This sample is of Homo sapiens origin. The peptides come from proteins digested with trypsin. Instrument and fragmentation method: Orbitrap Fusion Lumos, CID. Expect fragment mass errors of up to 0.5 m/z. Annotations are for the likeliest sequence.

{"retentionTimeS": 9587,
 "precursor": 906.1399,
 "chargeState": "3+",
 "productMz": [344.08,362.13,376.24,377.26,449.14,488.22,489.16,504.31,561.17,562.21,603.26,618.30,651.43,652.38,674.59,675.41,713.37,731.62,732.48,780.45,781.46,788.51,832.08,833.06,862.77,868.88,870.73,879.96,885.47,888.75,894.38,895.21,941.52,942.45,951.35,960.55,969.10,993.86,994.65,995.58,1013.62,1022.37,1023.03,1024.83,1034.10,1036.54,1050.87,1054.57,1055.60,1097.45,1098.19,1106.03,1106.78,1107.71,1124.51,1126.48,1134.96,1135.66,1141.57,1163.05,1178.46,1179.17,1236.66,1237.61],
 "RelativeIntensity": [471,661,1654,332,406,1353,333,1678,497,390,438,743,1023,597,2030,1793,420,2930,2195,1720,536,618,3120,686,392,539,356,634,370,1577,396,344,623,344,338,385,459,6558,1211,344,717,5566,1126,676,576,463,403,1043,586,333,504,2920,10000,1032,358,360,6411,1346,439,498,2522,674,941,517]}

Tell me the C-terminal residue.
Lysine (K).

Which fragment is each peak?
b3 at 362.13, y1 at 376.24, y1 iso1 at 377.26, b4 at 449.14, b5-H2O at 488.22, b5-H2O iso1 at 489.16, y2 at 504.31, b6 at 603.26, y3 at 651.43, b8-H2O at 713.37, y4 at 780.45, y4 iso1 at 781.46, y12^2+ at 832.08, y13^2+ at 888.75, b10 at 941.52, b10 iso1 at 942.45, b19^2+ at 969.10, y15^2+ at 993.86, y16^2+ at 1022.37, b11-H2O at 1036.54, b11 at 1054.57, b11 iso1 at 1055.60, y18^2+ at 1106.03, y19^2+ at 1134.96, b12 at 1141.57, y20^2+ at 1178.46, b13-H2O at 1236.66, b13-H2O iso1 at 1237.61

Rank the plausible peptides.
1. [Acetyl]-ATFSGPAGPILSLNPQEDVEFQK[TMT6plex] | firm